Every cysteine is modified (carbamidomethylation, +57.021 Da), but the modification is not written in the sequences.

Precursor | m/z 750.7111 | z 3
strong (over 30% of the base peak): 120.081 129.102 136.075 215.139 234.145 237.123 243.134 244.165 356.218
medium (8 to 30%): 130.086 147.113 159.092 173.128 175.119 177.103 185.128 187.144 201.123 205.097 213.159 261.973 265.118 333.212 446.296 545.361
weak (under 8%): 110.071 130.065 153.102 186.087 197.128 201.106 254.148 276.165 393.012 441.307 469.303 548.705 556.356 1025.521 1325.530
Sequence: IEILPMSCEGSSTNWVLVSK
Reliability: fairly high, 90%
Modified residues: only the fixed ones
Intensity explained: 51%
Bonds covered: 8 of 19
Observed mass: 2249.111 Da
Order not fixed by the main ion series: I1-E2, P5-W15
Assigned peaks: 129.10 (y1-H2O), 130.09 (y1-NH3), 147.11 (y1), 159.09 (imm. W), 213.16 (internal-VL), 215.14 (a2), 234.15 (y2), 243.13 (b2), 333.21 (y3), 356.22 (b3), 441.31 (a4), 446.30 (y4), 469.30 (b4), 545.36 (y5)

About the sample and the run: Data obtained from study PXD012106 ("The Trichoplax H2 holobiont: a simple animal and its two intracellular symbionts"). The sample originates from Trichoplax sp. H2. FASP digestion of pooled Trichoplax (10 or 30 animals), 0.8-3 ug peptide, nanoLC 75 cm C18 column with 460 min gradient, Q Exactive Plus. Sample conditions: material: whole animals. Digestion enzyme: trypsin. Precursors were fragmented using HCD.